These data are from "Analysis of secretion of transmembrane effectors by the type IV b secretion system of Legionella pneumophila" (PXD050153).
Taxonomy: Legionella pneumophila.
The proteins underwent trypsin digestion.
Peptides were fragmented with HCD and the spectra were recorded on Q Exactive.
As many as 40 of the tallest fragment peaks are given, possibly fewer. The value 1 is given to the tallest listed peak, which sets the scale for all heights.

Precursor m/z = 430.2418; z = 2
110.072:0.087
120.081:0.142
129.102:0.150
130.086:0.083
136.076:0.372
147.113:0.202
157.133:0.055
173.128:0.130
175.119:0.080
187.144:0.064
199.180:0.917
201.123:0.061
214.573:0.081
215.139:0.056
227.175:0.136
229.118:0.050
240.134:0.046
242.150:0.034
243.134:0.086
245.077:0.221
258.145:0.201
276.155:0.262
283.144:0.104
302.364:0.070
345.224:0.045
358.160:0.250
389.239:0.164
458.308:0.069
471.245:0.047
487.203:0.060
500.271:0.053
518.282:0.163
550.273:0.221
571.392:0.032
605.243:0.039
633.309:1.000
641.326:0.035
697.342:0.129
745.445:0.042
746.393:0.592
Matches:
1) LLDEIEK (confidence 99%)
Mods: none
Calculated mass: 858.4698 Da
Precursor mass error: -0.9 ppm
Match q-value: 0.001
From protein: ATP-dependent Clp protease ATP-binding subunit ClpA (clpA, A0AAN5Q503)
Ion assignments:
110.072:0.087 [?]
120.081:0.142 [?]
129.102:0.150 [y1-H2O]
130.086:0.083 [y1-NH3]
136.076:0.372 [?]
147.113:0.202 [y1]
157.133:0.055 [?]
173.128:0.130 [?]
175.119:0.080 [?]
187.144:0.064 [?]
199.180:0.917 [a2]
201.123:0.061 [int(LD-CO)]
214.573:0.081 [?]
215.139:0.056 [int(EI-CO)]
227.175:0.136 [b2]
229.118:0.050 [int(LD)]
240.134:0.046 [?]
242.150:0.034 [?]
243.134:0.086 [int(EI)]
245.077:0.221 [int(DE)]
258.145:0.201 [y2-H2O]
276.155:0.262 [y2]
283.144:0.104 [?]
302.364:0.070 [?]
345.224:0.045 [?]
358.160:0.250 [int(LDE)]
389.239:0.164 [y3]
458.308:0.069 [?]
471.245:0.047 [b4]
487.203:0.060 [int(DEIE)]
500.271:0.053 [y4-H2O]
518.282:0.163 [y4]
550.273:0.221 [?]
571.392:0.032 [?]
605.243:0.039 [?]
633.309:1.000 [y5]
641.326:0.035 [?]
697.342:0.129 [?]
745.445:0.042 [?]
746.393:0.592 [y6]